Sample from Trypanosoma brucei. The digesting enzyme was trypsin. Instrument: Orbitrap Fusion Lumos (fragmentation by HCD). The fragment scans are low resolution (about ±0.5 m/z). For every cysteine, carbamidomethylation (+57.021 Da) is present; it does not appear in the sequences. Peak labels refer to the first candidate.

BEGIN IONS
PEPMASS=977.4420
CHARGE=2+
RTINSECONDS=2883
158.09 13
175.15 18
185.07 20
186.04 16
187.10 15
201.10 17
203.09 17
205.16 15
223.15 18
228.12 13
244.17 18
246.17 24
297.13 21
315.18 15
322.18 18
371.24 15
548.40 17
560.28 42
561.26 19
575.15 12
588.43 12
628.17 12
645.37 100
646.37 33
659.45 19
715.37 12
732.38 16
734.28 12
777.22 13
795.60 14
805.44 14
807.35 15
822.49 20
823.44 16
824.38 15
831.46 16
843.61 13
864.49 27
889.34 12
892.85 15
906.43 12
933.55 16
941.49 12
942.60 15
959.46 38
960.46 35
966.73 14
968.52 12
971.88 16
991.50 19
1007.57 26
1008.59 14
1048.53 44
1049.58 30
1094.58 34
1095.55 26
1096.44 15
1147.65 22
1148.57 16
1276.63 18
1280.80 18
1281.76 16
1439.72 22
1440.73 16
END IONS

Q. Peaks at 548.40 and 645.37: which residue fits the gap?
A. The match is proline (P): gap 96.97, residue mass 97.05.

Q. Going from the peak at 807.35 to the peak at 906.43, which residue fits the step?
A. Subtraction gives 99.08, which matches the residue mass of valine (V) (99.07).

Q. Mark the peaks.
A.
y(1)-NH3	158.09
y(1)	175.15
b(2)	201.10
y(2)	322.18
y(4)	548.40
y(5)	645.37
y(5) M+1	646.37
b(7)	807.35
y(7)	831.46
b(8)-NH3	889.34
b(8)	906.43
parent-H2O++	968.52
y(8)	991.50
y(9)	1048.53
y(9) M+1	1049.58
y(10)	1147.65
y(10) M+1	1148.57
y(11)	1276.63
y(12)	1439.72
y(12) M+1	1440.73

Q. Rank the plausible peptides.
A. AEEGQYEVGCSVPPEFR
Posterior probability: 99%

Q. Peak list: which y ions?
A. y1, y2, y4, y5, y7, y8, y9, y10, y11 and y12.